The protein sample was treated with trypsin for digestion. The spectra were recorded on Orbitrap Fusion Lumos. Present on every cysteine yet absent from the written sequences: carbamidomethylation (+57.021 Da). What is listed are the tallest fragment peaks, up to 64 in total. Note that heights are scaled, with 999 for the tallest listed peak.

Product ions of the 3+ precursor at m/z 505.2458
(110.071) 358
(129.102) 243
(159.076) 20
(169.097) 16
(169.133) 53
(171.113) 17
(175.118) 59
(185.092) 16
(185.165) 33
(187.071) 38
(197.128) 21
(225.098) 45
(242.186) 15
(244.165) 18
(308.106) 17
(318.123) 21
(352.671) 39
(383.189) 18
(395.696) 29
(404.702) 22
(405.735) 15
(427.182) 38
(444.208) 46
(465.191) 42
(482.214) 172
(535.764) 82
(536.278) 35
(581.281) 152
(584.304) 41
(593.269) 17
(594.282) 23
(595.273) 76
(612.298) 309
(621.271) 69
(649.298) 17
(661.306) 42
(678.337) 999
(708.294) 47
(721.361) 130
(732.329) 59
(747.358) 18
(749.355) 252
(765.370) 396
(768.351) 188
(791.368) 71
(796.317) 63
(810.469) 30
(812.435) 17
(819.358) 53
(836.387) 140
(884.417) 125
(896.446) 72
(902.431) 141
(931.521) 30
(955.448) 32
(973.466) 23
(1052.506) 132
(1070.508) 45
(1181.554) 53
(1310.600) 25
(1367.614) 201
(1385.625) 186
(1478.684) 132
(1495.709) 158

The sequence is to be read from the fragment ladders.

The precursor is at m/z 505.2458, its charge is 3+, and its neutral mass is 1512.716 Da.

y ladder, read from the C-terminal end, beginning with water plus a proton (19.018):
y1 175.118: +156.100 = R
y3 482.214: +307.096 = a gap, perhaps C(+57.02) + F
y4 581.281: +99.067 = V
y5 678.337: +97.056 = P
y6 765.370: +87.033 = S
y7 902.431: +137.061 = H
y8 973.466: +71.035 = A
y9 1070.508: +97.042 = P
y(n) 1385.625: +315.117 = a gap, perhaps E + W
Last y -> MH+ (whole peptide): 128.10 = K

The b-ion series, read from the N-terminus, with a start of 1.007 (one proton):
b(n) 444.208: +443.201 = an unresolved gap
b(n) 612.298: +168.090 = a gap, perhaps A + P
b(n) 749.355: +137.057 = H
b(n) 836.387: +87.032 = S

Result: K[315.117]PAHSPV[307.096]R, incomplete where a mass is shown.

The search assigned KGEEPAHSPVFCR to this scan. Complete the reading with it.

GEE weighs 315.107, for the gap of 315.117.
FC(cam) weighs 307.099, for the gap of 307.096.
The whole peptide comes to 1512.714 Da, against 1512.716 measured.

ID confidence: very strong, 99%
Annotation: imm. H 110.071, internal GE-CO 159.076, b2-NH3 169.097, internal PV-CO 169.133, y1 175.118, internal SP 185.092, internal GE 187.071, internal PV 197.128, internal HS 225.098, internal FC 308.106, y2-NH3 318.123, y6 2+ 383.189, b4-NH3 427.182, b4 444.208, y3-NH3 465.191, y3 482.214, y9 2+ 535.764, y4 581.281, a6 584.304, b6-H2O 594.282, b6-NH3 595.273, b6 612.298, y5-NH3 661.306, y5 678.337, a7 721.361, b7-NH3 732.329, y6-H2O 747.358, b7 749.355, y6 765.370, b8-NH3 819.358, b8 836.387, y7-H2O 884.417, y7 902.431, y8-H2O 955.448, y8 973.466, y9-H2O 1052.506, y9 1070.508, y10-H2O 1181.554, y11-H2O 1310.600, y12-H2O 1367.614, y12 1385.625